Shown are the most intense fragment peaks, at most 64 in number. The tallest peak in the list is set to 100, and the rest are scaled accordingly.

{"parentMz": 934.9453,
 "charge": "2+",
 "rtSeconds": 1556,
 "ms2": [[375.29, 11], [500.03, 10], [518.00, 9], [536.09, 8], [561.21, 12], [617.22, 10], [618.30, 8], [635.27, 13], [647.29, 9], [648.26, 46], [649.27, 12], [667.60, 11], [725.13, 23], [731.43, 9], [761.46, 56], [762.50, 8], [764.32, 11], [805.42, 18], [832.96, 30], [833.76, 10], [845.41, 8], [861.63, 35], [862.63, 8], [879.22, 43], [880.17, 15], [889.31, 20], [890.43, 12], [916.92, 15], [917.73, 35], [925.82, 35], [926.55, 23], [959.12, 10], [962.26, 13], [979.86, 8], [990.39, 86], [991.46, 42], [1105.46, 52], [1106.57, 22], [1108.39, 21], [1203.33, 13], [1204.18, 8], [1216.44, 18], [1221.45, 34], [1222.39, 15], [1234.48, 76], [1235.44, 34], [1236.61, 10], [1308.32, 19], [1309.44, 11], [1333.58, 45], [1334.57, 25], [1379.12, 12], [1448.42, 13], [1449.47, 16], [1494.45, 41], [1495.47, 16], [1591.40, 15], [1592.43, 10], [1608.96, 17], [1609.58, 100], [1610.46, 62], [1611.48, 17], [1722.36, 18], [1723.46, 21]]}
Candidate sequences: {"FGSEDVEDTKLSADDLK": "99%"}
Molecular formula: C79H125N19O33
Monoisotopic mass: 1867.8687 Da
Matched intensity: 73%
Bond coverage: 11 of 16
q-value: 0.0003
Taxon: Akkermansia muciniphila
Peak annotations: 1609.58 b15 | 990.39 y9 | 1234.48 y11 | 1610.46 b15 iso1 | 761.46 y7 | 1105.46 y10 | 648.26 y6 | 1333.58 y12 | 879.22 b8 | 991.46 y9 iso1 | 1494.45 b14 | 925.82 p-18^2+ | 861.63 y16^2+ or b16^2+ | 1235.44 y11 iso1 | 1221.45 b11 | 832.96 y15^2+ | 1334.57 y12 iso1 | 1106.57 y10 iso1 | 1108.39 b10 | 889.31 y8 | 805.42 b15^2+ | 1216.44 y11-18 | 1495.47 b14 iso1 | 880.17 b8 iso1 | 1222.39 b11 iso1 | 635.27 b6 | 962.26 b9-18 | 649.27 y6 iso1 | 890.43 y8 iso1 | 561.21 y5 | 764.32 b7 | 617.22 b6-18 | 518.00 b5-18 | 762.50 y7 iso1 | 536.09 b5

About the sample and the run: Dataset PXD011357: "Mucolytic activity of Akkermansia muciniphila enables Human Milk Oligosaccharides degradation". The sample was taken from Akkermansia muciniphila ATCC BAA-835. The sample: strain: Muc T (ATCC BAA-835); material: cells; genotype: wild type; medium: basal medium with 0.5% purified mucin; time: 15 h. The proteins underwent trypsin digestion. Fragmentation was carried out by CID, with LTQ Orbitrap as the instrument. Expect fragment mass errors of up to 0.5 m/z.